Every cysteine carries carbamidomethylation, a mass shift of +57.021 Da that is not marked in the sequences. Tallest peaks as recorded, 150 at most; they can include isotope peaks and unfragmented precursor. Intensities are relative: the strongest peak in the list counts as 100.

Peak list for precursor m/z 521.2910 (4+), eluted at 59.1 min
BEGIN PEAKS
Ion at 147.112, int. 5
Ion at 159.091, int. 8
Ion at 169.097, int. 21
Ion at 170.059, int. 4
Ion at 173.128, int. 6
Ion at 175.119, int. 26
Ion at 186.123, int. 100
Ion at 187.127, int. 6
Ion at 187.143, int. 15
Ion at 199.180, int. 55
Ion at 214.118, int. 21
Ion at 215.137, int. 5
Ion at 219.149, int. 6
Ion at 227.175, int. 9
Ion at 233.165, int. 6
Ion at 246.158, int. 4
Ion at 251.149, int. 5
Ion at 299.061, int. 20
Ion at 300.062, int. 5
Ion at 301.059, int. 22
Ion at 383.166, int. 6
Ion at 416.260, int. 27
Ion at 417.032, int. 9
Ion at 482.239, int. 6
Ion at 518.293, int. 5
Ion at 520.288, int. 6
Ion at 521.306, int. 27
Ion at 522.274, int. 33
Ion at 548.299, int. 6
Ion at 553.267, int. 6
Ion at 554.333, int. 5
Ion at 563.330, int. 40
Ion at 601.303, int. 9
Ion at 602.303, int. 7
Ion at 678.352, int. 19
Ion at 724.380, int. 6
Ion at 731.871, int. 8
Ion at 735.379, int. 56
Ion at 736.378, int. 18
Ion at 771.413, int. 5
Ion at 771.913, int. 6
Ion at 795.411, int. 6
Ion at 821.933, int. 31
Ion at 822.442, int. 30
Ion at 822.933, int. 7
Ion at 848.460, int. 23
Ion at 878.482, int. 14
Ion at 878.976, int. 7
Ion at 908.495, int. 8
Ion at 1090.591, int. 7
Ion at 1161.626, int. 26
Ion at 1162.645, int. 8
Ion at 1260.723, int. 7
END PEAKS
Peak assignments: 175.119 y1 +R | 246.158 y2 +A | 416.260 y4 +GL | 563.330 y5 +F | 678.352 y6 +D | 735.379 y7 +G | 848.460 y8 +I | 1090.591 y9 +K[+114.0429] | 1161.626 y10 +A | 1260.723 y11 +V | 771.413 y14++ +SGH | 821.933 y15++ +T | 548.299 y15+++ | 878.482 y16++ +L | 214.118 b2 +NV | 186.123 a2 | 187.143 internal LT-CO | 199.180 internal LL-CO | 215.137 internal LT | 227.175 internal LL | 383.166 internal TSGH | 187.127 a2 isotope | 736.378 y7 isotope | 771.913 y14++ isotope | 878.976 y16++ isotope
Top candidate: NVLLTSGHVAK[+114.0429]IGDFGLAR
How sure: 99%
Competing matches: n/a
Modifications: a diglycine remnant of ubiquitin on K11
Elemental formula: C92H152N28O27
Theoretical neutral mass: 2081.1382 Da
Error: -1.6 ppm
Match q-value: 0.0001
Order taken from the database: N1-V2, S6-H8, G16-L17

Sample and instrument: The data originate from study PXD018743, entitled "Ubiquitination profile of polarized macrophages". Sample: Mus musculus. The sample: material: macrophages; treatment: vehicle (PBS); extract: K-ε-GG ubiquitin remnant peptide enrichment. The digest was prepared with trypsin. MS instrument: Q Exactive | fragmentation: HCD.